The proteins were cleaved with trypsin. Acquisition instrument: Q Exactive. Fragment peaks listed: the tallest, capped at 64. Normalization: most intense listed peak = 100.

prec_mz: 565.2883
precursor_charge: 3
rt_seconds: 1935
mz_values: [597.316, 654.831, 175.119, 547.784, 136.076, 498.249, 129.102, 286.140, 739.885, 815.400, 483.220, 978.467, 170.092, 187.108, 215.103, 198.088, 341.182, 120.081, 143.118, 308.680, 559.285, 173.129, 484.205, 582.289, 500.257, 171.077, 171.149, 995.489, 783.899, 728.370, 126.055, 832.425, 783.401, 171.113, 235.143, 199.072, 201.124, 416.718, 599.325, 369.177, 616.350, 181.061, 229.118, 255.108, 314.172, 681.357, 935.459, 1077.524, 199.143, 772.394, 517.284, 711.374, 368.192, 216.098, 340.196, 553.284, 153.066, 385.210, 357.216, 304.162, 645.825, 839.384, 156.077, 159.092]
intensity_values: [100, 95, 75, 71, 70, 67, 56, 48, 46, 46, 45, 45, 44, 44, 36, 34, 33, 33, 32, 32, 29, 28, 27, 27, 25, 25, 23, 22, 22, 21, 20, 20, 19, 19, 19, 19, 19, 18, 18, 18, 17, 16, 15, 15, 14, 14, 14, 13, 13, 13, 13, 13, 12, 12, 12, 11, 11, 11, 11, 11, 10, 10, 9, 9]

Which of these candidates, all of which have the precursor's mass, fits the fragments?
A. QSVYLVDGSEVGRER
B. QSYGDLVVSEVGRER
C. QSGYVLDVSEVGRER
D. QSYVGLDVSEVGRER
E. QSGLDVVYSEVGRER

Answer E: QSGLDVVYSEVGRER. Series b and y, matched ions: 10 for A, 10 for B, 11 for C, 10 for D and 16 for E.

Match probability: 0.99
Fragment ions: y1 at 175.119, y2 at 304.162, y4 at 517.284, y5 at 616.350, y5++ at 308.680, y7 at 832.425, y7++ at 416.718, y8 at 995.489, y8++ at 498.249, y9++ at 547.784, y10++ at 597.316, y11++ at 654.831, y12++ at 711.374, y13++ at 739.885, y14++ at 783.401, b2 at 216.098, y4-NH3 at 500.257, y5-NH3 at 599.325, y6-NH3 at 728.370, y7-NH3 at 815.400, y8-NH3 at 978.467, y9-NH3 at 1077.524, y11-H2O++ at 645.825, b2-H2O at 198.088, b2-NH3 at 199.072, b3-H2O at 255.108, b4-H2O at 368.192, b4-NH3 at 369.177, b5-H2O at 483.220, b5-NH3 at 484.205, b6-H2O at 582.289, b7-H2O at 681.357, precursor-H2O+++ at 559.285, internal GL-CO at 143.118, internal GL at 171.113, internal VV-CO at 171.149, internal DV-CO at 187.108, internal VV at 199.143, internal LD-CO at 201.124, internal DV at 215.103, internal LD at 229.118, internal GLD at 286.140, internal DVV at 314.172, internal GLDV at 385.210, imm. Y at 136.076, y14++ iso1 at 783.899